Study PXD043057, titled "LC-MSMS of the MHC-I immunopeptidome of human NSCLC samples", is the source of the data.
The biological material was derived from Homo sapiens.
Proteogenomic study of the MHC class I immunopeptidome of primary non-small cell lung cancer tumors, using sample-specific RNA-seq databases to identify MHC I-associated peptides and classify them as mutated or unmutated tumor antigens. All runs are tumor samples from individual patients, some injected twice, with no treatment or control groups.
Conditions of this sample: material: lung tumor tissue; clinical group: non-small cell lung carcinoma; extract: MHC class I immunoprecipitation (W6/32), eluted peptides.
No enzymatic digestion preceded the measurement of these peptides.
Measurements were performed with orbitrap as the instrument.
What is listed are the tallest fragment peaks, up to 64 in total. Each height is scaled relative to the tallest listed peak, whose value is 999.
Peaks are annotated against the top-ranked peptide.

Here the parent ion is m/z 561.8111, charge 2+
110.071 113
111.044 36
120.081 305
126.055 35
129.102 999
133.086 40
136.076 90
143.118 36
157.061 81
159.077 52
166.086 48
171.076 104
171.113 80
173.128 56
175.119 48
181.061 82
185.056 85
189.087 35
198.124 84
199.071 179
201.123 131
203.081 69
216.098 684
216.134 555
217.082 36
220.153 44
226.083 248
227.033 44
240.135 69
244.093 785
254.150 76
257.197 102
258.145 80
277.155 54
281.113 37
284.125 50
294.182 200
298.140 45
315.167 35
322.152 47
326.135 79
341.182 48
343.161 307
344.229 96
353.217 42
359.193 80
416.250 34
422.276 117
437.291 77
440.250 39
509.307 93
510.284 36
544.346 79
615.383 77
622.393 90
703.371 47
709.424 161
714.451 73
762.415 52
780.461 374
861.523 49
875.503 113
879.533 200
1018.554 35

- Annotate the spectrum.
  166.086 is y1 +F | 294.182 is y2 +K | 422.276 is y3 +K | 509.307 is y4 +S | 622.393 is y5 +L | 709.424 is y6 +S | 780.461 is y7 +A | 879.533 is y8 +V | 244.093 is b2 +NE | 343.161 is b3 +V | 277.155 is y2-NH3 | 861.523 is y8-H2O | 226.083 is b2-H2O | 326.135 is b3-NH3 | 216.098 is a2 | 315.167 is a3 | 143.118 is VA-CO internal | 159.077 is AS internal | 171.113 is VA internal | 173.128 is SL-CO internal | 198.124 is SK-H2O internal | 201.123 is SL internal | 216.134 is SK internal | 240.135 is VAS-H2O internal | 257.197 is KK internal | 258.145 is VAS internal | 344.229 is SKK internal | 359.193 is ASLS internal | 416.250 is SLSK internal | 120.081 is imm. F

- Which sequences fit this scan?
  * NEVASLSKKF (99%)

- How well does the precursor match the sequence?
  A theoretical m/z of 561.8113 puts the error at -0.4 ppm.

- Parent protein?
  Protein NOXP20 (FAM114A1, Q8IWE2), residues 495 to 504.